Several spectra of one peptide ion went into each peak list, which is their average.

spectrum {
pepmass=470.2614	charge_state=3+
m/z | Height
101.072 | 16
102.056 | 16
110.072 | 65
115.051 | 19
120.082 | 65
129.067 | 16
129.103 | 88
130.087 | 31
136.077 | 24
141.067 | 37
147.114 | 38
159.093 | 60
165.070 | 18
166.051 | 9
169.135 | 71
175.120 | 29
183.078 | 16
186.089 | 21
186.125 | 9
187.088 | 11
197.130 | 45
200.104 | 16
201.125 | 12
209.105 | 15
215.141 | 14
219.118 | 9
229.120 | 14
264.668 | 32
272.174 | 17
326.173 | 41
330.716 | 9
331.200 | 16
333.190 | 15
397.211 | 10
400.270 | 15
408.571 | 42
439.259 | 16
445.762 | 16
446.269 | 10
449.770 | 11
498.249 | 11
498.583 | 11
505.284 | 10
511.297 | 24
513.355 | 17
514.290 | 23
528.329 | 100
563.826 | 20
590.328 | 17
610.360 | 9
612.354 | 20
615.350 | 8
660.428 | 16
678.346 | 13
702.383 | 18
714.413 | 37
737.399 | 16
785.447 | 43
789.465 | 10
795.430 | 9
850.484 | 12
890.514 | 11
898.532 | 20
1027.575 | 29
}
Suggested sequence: GGAPVEIAWPQKR [very strong, 99%]
Mods: none | Elemental formula: C64H101N19O17 | Theoretical neutral mass: 1407.7623 Da
Labelled peaks:
mz,ion
528.329,y4+
159.093,Imm-W
785.447,y6+
408.571,y10+++
326.173,int. PVE
714.413,y5+
264.668,y4++
1027.575,y8+
175.120,y1+
514.290,y8++
186.089,b3+
898.532,y7+
563.826,y9++
612.354,y10++
115.051,b2+
101.072,Imm-Q
439.259,int. PVEI
102.056,Imm-E
449.770,y7++
397.211,int. APVE
505.284,y8-H2O++

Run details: The analysed material came from Escherichia coli. Fragmentation method: HCD.